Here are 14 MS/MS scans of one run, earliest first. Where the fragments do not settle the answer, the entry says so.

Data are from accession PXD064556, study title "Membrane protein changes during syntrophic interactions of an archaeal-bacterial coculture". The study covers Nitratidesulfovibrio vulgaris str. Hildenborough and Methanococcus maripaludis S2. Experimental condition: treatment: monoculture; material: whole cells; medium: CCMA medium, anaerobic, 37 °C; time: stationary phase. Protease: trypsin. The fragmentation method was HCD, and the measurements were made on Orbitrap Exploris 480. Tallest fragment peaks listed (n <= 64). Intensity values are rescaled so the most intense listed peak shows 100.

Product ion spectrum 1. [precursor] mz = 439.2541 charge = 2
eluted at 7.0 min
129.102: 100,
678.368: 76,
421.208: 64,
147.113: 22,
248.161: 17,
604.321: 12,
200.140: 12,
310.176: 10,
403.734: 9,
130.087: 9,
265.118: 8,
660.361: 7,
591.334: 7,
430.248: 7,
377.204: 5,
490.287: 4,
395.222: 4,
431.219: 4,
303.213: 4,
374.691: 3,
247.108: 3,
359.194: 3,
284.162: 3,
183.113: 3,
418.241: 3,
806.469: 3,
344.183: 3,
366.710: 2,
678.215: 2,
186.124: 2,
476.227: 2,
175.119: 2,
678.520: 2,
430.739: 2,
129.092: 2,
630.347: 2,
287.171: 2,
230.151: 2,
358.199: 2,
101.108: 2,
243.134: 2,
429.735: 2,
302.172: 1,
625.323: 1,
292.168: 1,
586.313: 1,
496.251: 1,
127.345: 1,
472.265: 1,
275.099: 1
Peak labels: [(147.113, "y1"), (248.161, "y2"), (377.204, "y3"), (490.287, "y4"), (591.334, "y5"), (678.368, "y6"), (806.469, "y7"), (403.734, "y7²⁺"), (200.140, "b2"), (287.171, "b3"), (630.347, "b6"), (129.102, "y1-H2O"), (130.087, "y1-NH3"), (230.151, "y2-H2O"), (359.194, "y3-H2O"), (660.361, "y6-H2O"), (395.222, "y7-NH3²⁺"), (183.113, "b2-NH3"), (430.248, "prec-H2O²⁺"), (430.739, "prec-NH3²⁺"), (243.134, "internal LE"), (284.162, "internal STL-H2O"), (302.172, "internal STL"), (344.183, "internal TLE"), (101.108, "K immonium")]
Sequence: AKSTLETK (confidence 99%)
Mass error: +2.3 ppm; Organism: Methanococcus maripaludis; Stretches of unproven order: none

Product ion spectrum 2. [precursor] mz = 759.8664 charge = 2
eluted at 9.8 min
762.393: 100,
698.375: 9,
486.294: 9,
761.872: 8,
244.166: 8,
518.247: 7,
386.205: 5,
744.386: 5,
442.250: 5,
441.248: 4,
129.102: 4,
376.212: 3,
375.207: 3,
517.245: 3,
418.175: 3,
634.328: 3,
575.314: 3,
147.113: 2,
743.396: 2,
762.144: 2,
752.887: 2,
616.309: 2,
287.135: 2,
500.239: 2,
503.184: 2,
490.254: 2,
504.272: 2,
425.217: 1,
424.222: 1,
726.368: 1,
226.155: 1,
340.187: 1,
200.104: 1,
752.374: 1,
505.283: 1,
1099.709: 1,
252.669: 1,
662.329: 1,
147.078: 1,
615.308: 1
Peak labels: no ion series assigned
Sequence: not identified

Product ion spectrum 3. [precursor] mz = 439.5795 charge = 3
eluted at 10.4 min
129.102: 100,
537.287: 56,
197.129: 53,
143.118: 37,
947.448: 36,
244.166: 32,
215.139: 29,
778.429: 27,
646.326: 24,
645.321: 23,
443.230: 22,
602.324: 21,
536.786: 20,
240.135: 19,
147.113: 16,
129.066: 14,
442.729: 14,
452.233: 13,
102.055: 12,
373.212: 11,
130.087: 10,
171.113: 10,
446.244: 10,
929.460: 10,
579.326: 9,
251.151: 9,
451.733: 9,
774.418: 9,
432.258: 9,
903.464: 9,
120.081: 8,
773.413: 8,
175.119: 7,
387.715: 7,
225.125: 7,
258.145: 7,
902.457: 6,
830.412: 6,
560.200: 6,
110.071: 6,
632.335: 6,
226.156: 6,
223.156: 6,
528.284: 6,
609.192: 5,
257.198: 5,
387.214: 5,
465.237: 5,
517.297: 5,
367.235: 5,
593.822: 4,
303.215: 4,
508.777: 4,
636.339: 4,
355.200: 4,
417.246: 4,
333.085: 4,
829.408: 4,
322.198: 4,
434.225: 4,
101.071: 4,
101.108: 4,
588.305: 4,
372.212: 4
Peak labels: [(147.113, "y1"), (602.324, "y9²⁺"), (129.102, "y1-H2O"), (130.087, "y1-NH3"), (257.198, "y2-H2O"), (536.786, "y8-NH3²⁺"), (593.822, "y9-NH3²⁺"), (101.108, "K immonium"), (110.071, "H immonium")]
Sequence: LNYHRMNLKK (confidence 25%)

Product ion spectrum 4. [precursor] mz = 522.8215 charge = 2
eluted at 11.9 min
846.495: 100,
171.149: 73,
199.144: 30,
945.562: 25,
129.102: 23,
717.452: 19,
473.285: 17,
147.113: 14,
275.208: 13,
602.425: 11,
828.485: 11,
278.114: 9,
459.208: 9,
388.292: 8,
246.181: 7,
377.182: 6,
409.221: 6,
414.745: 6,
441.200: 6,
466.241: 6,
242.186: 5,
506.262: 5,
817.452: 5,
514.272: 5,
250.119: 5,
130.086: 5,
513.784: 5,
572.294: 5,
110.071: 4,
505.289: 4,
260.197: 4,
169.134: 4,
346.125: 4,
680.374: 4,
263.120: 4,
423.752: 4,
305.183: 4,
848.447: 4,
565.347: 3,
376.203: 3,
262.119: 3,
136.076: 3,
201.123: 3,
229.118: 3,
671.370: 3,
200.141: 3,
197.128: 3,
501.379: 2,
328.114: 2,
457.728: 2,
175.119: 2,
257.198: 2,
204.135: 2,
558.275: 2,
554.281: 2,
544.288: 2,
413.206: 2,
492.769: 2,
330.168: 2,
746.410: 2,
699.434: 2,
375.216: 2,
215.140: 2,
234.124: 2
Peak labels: [(147.113, "y1"), (275.208, "y2"), (388.292, "y3"), (501.379, "y4"), (602.425, "y5"), (717.452, "y6"), (846.495, "y7"), (423.752, "y7²⁺"), (945.562, "y8"), (473.285, "y8²⁺"), (199.144, "b2"), (129.102, "y1-H2O"), (130.086, "y1-NH3"), (257.198, "y2-H2O"), (699.434, "y6-H2O"), (828.485, "y7-H2O"), (414.745, "y7-H2O²⁺"), (171.149, "a2"), (197.128, "internal TI-H2O"), (201.123, "internal VE-CO"), (215.140, "internal TI"), (229.118, "internal VE"), (242.186, "internal IK"), (328.114, "internal EDT-H2O"), (330.168, "internal DTI"), (346.125, "internal EDT"), (459.208, "internal EDTI")]
Sequence: VVEDTIIKK (confidence 99%)
Mass error: +5.5 ppm; Organism: Methanococcus maripaludis; Stretches of unproven order: none

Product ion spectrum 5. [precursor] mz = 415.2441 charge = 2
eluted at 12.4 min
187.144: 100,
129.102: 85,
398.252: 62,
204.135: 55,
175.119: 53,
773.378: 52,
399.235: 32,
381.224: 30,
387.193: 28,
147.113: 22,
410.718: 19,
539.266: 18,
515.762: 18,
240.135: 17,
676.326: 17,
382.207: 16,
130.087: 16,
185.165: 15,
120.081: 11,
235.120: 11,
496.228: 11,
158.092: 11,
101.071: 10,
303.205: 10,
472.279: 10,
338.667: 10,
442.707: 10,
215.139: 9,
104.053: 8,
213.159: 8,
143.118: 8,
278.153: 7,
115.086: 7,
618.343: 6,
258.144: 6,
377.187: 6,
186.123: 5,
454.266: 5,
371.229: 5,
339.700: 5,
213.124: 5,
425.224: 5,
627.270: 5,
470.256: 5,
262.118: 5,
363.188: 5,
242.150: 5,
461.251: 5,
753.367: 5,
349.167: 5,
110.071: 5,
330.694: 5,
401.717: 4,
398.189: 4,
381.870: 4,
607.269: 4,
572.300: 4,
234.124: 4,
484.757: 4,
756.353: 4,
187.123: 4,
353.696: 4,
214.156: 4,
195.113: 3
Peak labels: no ion series assigned
Sequence: unassigned

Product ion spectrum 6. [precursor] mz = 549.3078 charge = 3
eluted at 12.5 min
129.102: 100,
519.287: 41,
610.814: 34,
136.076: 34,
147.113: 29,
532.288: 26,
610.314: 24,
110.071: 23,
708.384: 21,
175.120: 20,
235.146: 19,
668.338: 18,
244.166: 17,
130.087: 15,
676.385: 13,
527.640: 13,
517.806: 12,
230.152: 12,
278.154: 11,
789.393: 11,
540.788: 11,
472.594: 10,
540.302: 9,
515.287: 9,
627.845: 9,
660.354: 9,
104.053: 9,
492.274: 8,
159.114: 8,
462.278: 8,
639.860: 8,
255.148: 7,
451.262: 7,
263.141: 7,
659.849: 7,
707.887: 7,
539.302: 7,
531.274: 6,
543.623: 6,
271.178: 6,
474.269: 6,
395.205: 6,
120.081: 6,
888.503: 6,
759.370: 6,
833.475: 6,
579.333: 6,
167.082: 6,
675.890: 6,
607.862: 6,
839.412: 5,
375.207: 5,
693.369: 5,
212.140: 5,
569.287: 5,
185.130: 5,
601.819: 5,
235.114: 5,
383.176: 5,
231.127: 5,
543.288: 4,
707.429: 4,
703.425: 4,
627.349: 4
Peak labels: no ion series assigned
Sequence: no confident match

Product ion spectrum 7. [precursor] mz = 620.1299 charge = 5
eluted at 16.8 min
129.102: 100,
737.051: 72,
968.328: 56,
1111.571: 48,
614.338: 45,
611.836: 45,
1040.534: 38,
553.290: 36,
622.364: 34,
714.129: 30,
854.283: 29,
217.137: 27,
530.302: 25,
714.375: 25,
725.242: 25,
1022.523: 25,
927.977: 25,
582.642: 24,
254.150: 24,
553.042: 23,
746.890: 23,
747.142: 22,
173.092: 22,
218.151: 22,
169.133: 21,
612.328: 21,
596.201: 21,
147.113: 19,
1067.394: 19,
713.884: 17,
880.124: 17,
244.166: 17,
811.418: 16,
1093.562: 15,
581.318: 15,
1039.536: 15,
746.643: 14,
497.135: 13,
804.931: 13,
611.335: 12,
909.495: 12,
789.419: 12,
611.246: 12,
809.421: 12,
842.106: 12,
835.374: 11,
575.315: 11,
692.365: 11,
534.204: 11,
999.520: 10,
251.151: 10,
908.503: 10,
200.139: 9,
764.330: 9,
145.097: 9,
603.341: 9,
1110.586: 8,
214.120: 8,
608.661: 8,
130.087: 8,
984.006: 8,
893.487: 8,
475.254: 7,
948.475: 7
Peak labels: [(147.113, "y1"), (244.166, "y2"), (927.977, "y16²⁺"), (737.051, "y19³⁺"), (842.106, "y22³⁺"), (789.419, "b7"), (129.102, "y1-H2O"), (130.087, "y1-NH3"), (217.137, "a2")]
Sequence: LMSKIESVPEKPQNDEKEVAKTEELPK (confidence 60%)

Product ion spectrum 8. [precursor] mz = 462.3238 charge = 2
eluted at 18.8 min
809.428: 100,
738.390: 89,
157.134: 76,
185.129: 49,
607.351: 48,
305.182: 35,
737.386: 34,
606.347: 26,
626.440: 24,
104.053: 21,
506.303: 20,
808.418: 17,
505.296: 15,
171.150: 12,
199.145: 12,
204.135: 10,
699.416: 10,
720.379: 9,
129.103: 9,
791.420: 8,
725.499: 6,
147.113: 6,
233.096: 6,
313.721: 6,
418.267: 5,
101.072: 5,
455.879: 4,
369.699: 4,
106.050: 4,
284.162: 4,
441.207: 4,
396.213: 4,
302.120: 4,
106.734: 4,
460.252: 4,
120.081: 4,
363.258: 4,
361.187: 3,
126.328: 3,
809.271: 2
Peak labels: no ion series assigned
Sequence: no reliable match
A peptide near this m/z would explain some peaks: IAMTSITGK (2+), giving y1 147.113, b2 185.129, y2 204.135, y3 305.182, y4 418.267, y5 505.296, y6 606.347, y7 737.386, y8 808.418

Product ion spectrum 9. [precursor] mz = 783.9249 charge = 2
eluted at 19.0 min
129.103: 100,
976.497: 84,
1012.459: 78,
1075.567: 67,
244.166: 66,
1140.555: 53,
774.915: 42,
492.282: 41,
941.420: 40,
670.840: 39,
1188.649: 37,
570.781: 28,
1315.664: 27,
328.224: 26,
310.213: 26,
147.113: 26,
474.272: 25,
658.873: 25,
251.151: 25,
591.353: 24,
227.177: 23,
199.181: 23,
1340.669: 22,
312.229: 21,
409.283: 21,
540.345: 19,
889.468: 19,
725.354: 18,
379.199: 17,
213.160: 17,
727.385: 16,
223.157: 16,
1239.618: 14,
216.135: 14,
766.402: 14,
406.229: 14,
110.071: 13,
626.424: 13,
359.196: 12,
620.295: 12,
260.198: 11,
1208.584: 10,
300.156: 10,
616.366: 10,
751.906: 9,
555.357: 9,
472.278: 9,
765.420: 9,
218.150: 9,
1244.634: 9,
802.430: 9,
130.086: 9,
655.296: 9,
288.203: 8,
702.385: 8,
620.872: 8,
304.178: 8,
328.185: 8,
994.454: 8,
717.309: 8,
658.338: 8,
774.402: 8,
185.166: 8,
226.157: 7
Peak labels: no ion series assigned
Sequence: unknown

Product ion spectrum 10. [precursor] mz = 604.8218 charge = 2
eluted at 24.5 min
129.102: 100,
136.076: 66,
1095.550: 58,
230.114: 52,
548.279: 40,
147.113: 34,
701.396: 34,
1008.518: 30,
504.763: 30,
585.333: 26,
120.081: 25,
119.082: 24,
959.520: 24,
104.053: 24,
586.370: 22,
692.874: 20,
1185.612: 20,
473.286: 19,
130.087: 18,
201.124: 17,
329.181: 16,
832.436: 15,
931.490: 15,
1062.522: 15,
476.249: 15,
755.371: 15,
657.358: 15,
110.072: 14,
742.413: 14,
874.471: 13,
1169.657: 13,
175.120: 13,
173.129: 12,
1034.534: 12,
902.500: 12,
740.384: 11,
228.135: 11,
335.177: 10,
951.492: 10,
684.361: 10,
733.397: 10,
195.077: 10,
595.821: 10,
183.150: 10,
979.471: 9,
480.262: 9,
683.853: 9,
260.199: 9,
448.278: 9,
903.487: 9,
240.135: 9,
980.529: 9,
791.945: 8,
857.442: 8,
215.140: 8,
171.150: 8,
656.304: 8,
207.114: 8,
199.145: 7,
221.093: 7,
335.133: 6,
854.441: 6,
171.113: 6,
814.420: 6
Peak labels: no ion series assigned
Sequence: no reliable match

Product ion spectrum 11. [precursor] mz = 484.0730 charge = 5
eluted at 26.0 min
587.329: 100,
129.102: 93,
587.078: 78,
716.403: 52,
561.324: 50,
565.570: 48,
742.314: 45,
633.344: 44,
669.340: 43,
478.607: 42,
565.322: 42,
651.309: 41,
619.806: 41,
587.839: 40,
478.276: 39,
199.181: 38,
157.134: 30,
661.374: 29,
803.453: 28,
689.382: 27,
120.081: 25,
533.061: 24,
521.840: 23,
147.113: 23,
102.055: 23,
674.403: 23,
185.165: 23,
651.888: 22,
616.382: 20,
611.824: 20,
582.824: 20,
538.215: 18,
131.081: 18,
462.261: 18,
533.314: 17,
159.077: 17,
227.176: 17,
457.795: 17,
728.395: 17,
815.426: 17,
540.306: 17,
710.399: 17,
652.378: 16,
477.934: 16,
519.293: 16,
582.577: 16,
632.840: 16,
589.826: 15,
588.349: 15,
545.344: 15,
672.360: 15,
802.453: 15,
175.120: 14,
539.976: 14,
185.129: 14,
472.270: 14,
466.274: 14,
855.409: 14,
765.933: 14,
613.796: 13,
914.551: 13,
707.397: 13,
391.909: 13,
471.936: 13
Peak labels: no ion series assigned
Sequence: unknown

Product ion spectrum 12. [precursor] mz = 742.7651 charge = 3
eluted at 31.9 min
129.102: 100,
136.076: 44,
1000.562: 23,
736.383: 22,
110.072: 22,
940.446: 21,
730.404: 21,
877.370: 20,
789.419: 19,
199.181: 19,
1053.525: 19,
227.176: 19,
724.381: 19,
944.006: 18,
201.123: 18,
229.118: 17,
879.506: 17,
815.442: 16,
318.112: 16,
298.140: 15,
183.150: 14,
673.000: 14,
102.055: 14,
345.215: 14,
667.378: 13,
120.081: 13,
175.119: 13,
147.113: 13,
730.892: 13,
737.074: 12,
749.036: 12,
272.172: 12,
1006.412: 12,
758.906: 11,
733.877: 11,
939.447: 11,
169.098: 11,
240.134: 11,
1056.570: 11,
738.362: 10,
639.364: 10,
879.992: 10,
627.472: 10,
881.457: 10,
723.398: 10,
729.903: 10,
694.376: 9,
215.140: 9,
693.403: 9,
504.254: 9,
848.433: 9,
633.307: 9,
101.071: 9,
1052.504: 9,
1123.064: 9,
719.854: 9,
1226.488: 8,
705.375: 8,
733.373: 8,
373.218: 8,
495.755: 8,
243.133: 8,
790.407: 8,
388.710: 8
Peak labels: [(175.119, "y1"), (694.376, "y12²⁺"), (758.906, "y13²⁺"), (815.442, "y14²⁺"), (879.506, "y15²⁺"), (944.006, "y16²⁺"), (1000.562, "y17²⁺"), (667.378, "y17³⁺"), (227.176, "b2"), (848.433, "b15-NH3²⁺"), (199.181, "a2"), (737.074, "prec-NH3³⁺"), (102.055, "E immonium")]
Sequence: LLLEKIENSNDDSKLILLR (confidence 90%)
Mass error: +4.7 ppm; Organism: Methanococcus maripaludis; Stretches of unproven order: N8-L18

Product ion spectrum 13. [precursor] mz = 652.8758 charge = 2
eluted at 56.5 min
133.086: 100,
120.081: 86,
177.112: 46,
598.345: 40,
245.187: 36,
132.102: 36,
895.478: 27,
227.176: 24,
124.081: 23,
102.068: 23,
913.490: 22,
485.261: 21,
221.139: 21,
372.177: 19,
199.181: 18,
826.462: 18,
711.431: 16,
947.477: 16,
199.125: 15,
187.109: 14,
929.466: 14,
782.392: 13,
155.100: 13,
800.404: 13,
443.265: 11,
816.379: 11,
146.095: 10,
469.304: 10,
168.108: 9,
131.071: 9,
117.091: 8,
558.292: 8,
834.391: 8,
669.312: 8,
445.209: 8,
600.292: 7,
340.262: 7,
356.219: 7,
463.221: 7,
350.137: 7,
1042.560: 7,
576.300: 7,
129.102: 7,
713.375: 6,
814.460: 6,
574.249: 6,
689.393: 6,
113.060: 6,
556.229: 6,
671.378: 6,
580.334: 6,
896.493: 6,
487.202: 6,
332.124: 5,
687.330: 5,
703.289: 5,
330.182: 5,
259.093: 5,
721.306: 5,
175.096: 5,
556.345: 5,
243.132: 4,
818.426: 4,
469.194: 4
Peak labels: [(132.102, "y1"), (245.187, "y2"), (227.176, "b2"), (340.262, "b3"), (469.304, "b4"), (598.345, "b5"), (711.431, "b6"), (826.462, "b7"), (913.490, "b8"), (576.300, "y5-H2O"), (689.393, "y6-H2O"), (818.426, "y7-H2O"), (947.477, "y8-H2O"), (580.334, "b5-H2O"), (895.478, "b8-H2O"), (199.181, "a2"), (259.093, "internal EE"), (332.124, "internal DSF-H2O"), (350.137, "internal DSF"), (356.219, "internal LIE"), (372.177, "internal IEE"), (463.221, "internal IDSF"), (485.261, "internal LIEE"), (487.202, "internal EEID"), (120.081, "F immonium")]
Sequence: ILIEEIDSFLL (confidence 99%)
Mass error: +7.3 ppm; Organism: Methanococcus maripaludis; Stretches of unproven order: none

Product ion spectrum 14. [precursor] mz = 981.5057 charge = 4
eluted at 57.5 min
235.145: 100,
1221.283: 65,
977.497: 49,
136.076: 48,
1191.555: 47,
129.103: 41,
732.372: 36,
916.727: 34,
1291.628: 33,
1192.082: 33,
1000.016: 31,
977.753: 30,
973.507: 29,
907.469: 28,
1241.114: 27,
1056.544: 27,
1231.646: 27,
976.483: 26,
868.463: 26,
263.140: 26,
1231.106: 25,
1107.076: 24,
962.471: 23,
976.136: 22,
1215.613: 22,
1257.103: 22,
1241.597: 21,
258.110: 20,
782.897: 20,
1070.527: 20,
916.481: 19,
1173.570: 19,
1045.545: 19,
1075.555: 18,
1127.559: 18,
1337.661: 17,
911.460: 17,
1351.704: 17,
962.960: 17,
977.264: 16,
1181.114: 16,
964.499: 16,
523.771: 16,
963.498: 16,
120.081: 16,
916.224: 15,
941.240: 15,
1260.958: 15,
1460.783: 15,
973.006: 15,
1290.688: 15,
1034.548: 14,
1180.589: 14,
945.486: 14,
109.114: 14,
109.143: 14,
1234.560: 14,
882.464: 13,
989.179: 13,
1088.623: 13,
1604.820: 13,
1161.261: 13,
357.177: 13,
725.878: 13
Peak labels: no ion series assigned
Sequence: no peptide assigned